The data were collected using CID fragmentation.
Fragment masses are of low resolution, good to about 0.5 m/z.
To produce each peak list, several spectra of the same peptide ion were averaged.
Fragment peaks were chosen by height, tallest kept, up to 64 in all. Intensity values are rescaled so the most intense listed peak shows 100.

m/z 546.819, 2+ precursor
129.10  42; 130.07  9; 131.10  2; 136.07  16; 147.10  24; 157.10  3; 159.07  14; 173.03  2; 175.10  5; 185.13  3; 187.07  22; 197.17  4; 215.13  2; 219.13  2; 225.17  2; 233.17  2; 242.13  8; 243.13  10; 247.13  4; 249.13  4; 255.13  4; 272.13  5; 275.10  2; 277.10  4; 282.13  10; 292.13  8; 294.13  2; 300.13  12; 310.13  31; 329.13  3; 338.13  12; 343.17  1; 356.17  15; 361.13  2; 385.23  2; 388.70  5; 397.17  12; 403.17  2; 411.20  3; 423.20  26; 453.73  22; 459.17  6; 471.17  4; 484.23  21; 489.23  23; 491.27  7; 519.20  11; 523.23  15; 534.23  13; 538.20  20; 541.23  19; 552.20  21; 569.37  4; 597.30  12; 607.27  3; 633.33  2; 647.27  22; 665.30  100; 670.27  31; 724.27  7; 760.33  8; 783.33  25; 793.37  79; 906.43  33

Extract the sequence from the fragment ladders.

Given a precursor m/z of 546.819 and a charge of 2+, the neutral mass equals 1091.623 Da.

y fragments, read from the C-terminus, starting with one water and one proton (19.018):
y1 147.10: +128.08 = K/Q
y2 310.13: +163.03 = Y
y3 423.20: +113.07 = L/I
y4 552.20: +129.00 = E
y5 665.30: +113.10 = L/I
y6 793.37: +128.07 = K/Q
y7 906.43: +113.06 = L/I
The gap from the last y ion to the whole peptide (MH+) is 186.20, which corresponds to a gap that could be W, or A + D, or E + G, or S + V

The b ladder begins at 1.007 (a proton) and is read from the N-terminus:
b 187.07: +186.06 = a gap that could be W, or A + D, or E + G, or S + V
b 300.13: +113.06 = L/I
b 541.23: +241.10 = a gap that could be K/Q + L/I
b 670.27: +129.04 = E
b 783.33: +113.06 = L/I
Beyond the last b ion, up to the whole peptide (MH+, less water): 291.29 = a gap that could be K/Q + Y

Putting the steps together: {186.06}L(K/Q)LELY(K/Q). This is not a full sequence. L = Leu or Ile.

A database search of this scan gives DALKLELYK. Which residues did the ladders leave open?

DA weighs 186.064, for the gap of 186.06.
Its calculated mass is 1091.623 Da, and the precursor gives 1091.623.

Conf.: 0.99
Identified fragments:
147.10: y1 +K
310.13: y2 +Y
423.20: y3 +L
552.20: y4 +E
665.30: y5 +L
793.37: y6 +K
397.17: y6++
906.43: y7 +L
453.73: y7++
489.23: y8++ +A
187.07: b2 +DA
300.13: b3 +L
541.23: b5 +KL
670.27: b6 +E
783.33: b7 +L
129.10: y1-H2O
292.13: y2-H2O
534.23: y4-H2O
647.27: y5-H2O
282.13: b3-H2O
411.20: b4-NH3
523.23: b5-H2O
159.07: a2
272.13: a3
136.07: imm Y